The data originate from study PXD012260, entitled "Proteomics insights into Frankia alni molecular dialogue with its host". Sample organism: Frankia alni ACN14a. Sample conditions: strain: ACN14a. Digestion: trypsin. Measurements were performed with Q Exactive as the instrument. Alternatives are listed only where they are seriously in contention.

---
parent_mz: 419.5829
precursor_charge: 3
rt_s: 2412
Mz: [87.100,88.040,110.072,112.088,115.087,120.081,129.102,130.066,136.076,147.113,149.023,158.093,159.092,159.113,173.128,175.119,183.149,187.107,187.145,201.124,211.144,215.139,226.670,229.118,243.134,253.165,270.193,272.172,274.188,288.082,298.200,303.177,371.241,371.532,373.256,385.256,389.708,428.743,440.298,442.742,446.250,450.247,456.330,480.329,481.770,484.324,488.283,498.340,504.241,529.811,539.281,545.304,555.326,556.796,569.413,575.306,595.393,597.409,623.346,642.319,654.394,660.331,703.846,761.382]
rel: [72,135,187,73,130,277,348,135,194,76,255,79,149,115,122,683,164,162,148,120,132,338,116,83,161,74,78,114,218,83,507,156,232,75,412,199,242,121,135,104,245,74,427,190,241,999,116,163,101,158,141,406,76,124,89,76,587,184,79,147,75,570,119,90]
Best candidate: RITLLDGDVVR
Match confidence: almost certain, 99%
PTMs: none | Elemental formula: C54H97N17O17 | Intensity explained: 40% | Cleavages seen: 9 of 10 | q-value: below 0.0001 | Order not fixed by the main ion series: R1-I2
What each peak is:
- 175.119: y1+
- 274.188: y2+
- 373.256: y3+
- 488.283: y4+
- 545.304: y5+
- 660.331: y6+
- 270.193: b2+
- 371.241: b3+
- 484.324: b4+
- 597.409: b5+
- 442.742: b8++
- 158.093: y1-NH3+
- 642.319: y6-H2O+
- 253.165: b2-NH3+
- 456.330: a4+
- 569.413: a5+
- 288.082: internal-DGD
- 88.040: imm D
- 112.088: imm R-NH3